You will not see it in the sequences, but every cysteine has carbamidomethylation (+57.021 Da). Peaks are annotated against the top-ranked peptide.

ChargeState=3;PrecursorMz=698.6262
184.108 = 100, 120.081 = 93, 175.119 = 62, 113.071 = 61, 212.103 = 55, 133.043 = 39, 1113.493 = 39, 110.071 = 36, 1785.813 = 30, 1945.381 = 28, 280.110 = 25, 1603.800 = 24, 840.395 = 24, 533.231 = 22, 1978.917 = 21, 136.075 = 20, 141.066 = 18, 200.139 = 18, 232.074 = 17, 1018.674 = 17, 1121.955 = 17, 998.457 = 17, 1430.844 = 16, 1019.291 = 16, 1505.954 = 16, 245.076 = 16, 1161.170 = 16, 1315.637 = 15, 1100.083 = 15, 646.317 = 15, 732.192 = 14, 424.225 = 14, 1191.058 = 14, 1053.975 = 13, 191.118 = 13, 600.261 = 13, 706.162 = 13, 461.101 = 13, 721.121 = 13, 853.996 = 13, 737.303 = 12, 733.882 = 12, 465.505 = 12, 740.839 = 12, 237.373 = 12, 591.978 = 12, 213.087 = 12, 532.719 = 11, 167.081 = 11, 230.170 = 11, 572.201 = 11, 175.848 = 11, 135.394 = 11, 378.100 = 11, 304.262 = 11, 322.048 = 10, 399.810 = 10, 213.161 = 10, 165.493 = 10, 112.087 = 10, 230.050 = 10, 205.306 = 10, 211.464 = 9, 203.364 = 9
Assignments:
  175.119 y1
  533.231 y4
  646.317 y5
  840.395 y7
  998.457 y9
  1113.493 y10
  141.066 b1
  212.103 b2
  737.303 b6
  113.071 a1
  184.108 a2
  232.074 internal AC
  245.076 internal DE
  110.071 imm H
  112.087 imm R-NH3
  120.081 imm F
  133.043 imm C(cam)
First choice: [+26.0157]-NAFACFDEDASGHINEDR
Conf.: probable
Mods: an acetaldehyde adduct on the N-terminus; Mass error: +1.1 ppm; Share of listed intensity explained: 49%; Bonds covered: 9 of 17; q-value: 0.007; Protein match: Myosin regulatory light chain 12 (MGAL_10B075508, A0A8B6H870); Protein's organism: Mytilus galloprovincialis; Order not fixed by the main ion series: F3-F6, D7-E8, A10-S11, G12-H13, N15-D17

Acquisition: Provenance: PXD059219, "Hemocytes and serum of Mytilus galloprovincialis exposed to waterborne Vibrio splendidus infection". organism=Mytilus galloprovincialis. The sample: run type: fraction series; material: hemocytes; tmt mix: 5 control and 5 Vibrio splendidus infected pools; fraction: high pH fraction 1. Digest: trypsin. The instrument used was LTQ Orbitrap Elite.